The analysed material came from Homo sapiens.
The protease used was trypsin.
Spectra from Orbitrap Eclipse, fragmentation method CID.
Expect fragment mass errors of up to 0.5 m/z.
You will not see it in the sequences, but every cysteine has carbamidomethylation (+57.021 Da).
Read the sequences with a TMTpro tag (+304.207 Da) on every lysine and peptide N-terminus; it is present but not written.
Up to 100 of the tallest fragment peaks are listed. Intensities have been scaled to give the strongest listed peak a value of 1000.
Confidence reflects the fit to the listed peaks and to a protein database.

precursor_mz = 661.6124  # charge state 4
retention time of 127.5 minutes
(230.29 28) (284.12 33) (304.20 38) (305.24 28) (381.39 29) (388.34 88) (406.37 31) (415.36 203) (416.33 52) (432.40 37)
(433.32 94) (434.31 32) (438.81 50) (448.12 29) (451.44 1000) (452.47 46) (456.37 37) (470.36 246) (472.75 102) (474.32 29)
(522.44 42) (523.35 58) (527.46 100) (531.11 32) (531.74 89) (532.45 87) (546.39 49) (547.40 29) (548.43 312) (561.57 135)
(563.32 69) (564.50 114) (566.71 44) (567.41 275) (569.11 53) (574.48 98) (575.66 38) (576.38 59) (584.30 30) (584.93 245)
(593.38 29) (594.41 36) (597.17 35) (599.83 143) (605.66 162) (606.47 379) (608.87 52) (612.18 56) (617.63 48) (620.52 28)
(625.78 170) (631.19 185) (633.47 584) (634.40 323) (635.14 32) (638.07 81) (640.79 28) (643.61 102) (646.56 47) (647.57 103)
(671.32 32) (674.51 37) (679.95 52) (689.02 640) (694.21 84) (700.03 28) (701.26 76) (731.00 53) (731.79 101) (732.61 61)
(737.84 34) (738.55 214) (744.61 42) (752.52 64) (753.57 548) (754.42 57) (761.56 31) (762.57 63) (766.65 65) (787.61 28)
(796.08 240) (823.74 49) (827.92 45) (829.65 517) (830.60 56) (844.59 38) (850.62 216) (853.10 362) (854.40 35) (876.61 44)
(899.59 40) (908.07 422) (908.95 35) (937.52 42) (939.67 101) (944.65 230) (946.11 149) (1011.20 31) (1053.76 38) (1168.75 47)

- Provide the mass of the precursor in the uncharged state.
  The neutral mass is 2642.420 Da, from (m/z − 1.00728) × 4.

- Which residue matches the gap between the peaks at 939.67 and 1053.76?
  For a gap of 114.09, the match is asparagine (N), with residue mass 114.04.

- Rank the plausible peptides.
  TSIFWNDVKDPVSIEER
Confidence: 0.99

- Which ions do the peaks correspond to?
  304.20 y_2, 406.37 b_1, 415.36 y_3-18 or y_7^2, 433.32 y_3, 434.31 y_3 13C, 470.36 b_5^2, 472.75 y_8^2, 527.46 b_6^2, 546.39 y_4, 584.93 b_7^2, 606.47 b_3, 631.19 y_13^3, 633.47 y_5, 634.40 y_5 13C, 689.02 y_9^2, 738.55 y_10^2, 753.57 b_4, 754.42 b_4 13C, 796.08 y_11^2, 829.65 y_7, 830.60 y_7 13C, 850.62 b_9^2, 853.10 y_12^2, 908.07 b_10^2, 939.67 b_5, 944.65 y_8, 946.11 y_13^2, 1053.76 b_6, 1168.75 b_7